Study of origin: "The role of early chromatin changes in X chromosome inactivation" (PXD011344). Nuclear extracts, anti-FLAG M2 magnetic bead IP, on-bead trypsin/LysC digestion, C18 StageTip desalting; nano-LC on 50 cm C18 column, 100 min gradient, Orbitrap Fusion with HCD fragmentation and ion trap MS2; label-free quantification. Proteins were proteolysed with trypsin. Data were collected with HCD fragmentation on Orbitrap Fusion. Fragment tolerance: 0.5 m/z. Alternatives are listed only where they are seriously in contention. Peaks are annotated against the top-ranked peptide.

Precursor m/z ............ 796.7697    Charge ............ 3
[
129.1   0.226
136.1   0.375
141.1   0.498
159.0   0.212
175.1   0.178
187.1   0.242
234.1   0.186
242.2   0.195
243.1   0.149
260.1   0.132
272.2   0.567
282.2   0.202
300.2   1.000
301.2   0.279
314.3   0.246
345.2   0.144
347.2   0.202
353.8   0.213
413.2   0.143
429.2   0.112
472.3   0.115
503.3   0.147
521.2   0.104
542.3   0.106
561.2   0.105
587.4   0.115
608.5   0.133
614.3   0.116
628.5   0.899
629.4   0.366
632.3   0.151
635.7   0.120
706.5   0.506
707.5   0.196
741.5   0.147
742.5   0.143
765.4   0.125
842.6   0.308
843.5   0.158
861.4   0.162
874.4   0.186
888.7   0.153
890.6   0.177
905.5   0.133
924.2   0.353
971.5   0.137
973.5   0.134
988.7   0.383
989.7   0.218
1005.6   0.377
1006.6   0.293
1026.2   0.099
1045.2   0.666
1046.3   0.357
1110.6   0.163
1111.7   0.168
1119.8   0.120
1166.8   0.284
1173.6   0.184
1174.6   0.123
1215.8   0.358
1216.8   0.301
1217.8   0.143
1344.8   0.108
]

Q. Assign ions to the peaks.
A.
234.1 y2+ +SK
347.2 y3+ +I
628.5 y6+ +PAI
741.5 y7+ +L
842.6 y8+ +T
1005.6 y9+ +Y
503.3 y9++
1215.8 y11+ +PI
608.5 y11++
1344.8 y12+ +E
888.7 y16++
924.2 y17++ +A
988.7 y18++ +E
1045.2 y19++ +L
300.2 b2+ +LW
413.2 b3+ +L
542.3 b4+ +E
1173.6 b10+
587.4 b10++
635.7 b11++ +P
129.1 y1-H2O+
282.2 b2-H2O+
272.2 a2+
136.1 immonium Y
159.0 immonium W
629.4 y6+ M+1
843.5 y8+ M+1
1006.6 y9+ M+1
1174.6 b10+ M+1
1216.8 y11+ M+1

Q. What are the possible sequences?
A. LWLEAMDGKEPIYTLPAIISK (99%)